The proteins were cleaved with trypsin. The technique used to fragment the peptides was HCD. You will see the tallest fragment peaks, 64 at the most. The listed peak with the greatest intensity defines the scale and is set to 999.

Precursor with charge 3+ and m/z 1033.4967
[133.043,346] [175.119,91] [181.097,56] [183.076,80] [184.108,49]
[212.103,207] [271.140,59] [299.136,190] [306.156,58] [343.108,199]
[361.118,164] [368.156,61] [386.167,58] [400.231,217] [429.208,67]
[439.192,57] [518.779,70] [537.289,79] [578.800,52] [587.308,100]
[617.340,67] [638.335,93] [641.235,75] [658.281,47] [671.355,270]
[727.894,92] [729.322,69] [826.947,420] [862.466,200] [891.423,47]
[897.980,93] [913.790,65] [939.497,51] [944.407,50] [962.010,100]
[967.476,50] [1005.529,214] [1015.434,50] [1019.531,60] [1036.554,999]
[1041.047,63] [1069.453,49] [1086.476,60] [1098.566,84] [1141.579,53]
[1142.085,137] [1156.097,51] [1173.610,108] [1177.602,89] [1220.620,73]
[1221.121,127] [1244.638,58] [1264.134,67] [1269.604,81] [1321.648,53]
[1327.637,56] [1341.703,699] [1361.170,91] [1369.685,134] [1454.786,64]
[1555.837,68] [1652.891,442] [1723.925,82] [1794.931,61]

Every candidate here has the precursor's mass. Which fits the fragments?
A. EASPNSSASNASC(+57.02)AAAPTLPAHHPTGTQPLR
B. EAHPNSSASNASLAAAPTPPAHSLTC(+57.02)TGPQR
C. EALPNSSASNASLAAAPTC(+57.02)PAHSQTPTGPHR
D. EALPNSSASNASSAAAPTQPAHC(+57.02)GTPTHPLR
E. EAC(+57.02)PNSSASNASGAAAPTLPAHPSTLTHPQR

Best fit: E
Count of matched b and y ions: 1 for A, 2 for B, 1 for C, 1 for D and 28 for E.

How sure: high, 99%
Peak assignments:
m/z 133.043: imm(C(cam))
m/z 175.119: y_1
m/z 183.076: b_2-H2O
m/z 184.108: internal-PN-CO
m/z 212.103: internal-PN
m/z 271.140: internal-GAAA
m/z 299.136: internal-PNS
m/z 306.156: internal-PAH
m/z 343.108: b_3-H2O
m/z 361.118: b_3
m/z 386.167: internal-PNSS
m/z 400.231: y_3
m/z 518.779: y_9++
m/z 537.289: y_4
m/z 578.800: y_10-NH3++
m/z 587.308: y_10++
m/z 617.340: internal-PTLPAH
m/z 638.335: y_5
m/z 641.235: b_6-H2O
m/z 671.355: y_12++
m/z 727.894: y_13++
m/z 826.947: y_15++
m/z 862.466: y_16++
m/z 897.980: y_17++
m/z 939.497: y_8
m/z 962.010: y_19++
m/z 1005.529: y_20++
m/z 1019.531: y_9-NH3
m/z 1036.554: y_9
m/z 1041.047: y_21++
m/z 1141.579: y_23++
m/z 1142.085: y_23++ iso1
m/z 1173.610: y_10
m/z 1220.620: y_25++
m/z 1221.121: y_25++ iso1
m/z 1244.638: y_11
m/z 1264.134: y_26++
m/z 1341.703: y_12
m/z 1361.170: y_28-NH3++
m/z 1369.685: y_28++
m/z 1454.786: y_13
m/z 1555.837: y_14
m/z 1652.891: y_15
m/z 1723.925: y_16